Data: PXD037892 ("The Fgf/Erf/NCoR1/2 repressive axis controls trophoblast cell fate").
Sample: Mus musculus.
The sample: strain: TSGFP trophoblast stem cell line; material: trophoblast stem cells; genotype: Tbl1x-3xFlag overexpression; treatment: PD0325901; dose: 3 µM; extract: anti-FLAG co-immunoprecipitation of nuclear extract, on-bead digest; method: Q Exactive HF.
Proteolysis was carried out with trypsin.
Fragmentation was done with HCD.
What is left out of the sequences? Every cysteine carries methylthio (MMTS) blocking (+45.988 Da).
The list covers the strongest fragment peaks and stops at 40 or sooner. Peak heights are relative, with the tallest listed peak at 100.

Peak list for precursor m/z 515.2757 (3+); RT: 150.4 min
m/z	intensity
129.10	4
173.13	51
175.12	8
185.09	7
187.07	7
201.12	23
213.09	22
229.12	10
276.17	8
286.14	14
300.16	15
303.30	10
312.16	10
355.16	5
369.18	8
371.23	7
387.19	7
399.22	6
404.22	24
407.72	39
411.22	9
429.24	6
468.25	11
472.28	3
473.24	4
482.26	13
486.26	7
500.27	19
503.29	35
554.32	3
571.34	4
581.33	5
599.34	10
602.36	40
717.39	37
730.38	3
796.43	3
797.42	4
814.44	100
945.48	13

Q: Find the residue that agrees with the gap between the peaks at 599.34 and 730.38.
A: Spacing 131.04 -> methionine (M), residue mass 131.04.

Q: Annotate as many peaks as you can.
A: 175.12 (y1); 276.17 (y2); 404.22 (y3); 503.29 (y4); 602.36 (y5); 717.39 (y6); 814.44 (y7); 407.72 (y7++); 945.48 (y8); 473.24 (y8++); 201.12 (b2); 429.24 (b4); 500.27 (b5); 599.34 (b6); 730.38 (b7); 796.43 (y7-H2O); 797.42 (y7-NH3); 411.22 (b4-H2O); 482.26 (b5-H2O); 581.33 (b6-H2O); 173.13 (a2); 472.28 (a5); 571.34 (a6); 185.09 (int. PD-CO); 187.07 (int. DA); 213.09 (int. PD); 229.12 (int. ID); 286.14 (int. DAV); 300.16 (int. IDA); 312.16 (int. PDV); 399.22 (int. IDAV)

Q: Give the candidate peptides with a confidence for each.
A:
1. SLIDAVMPDVVQTR	0.99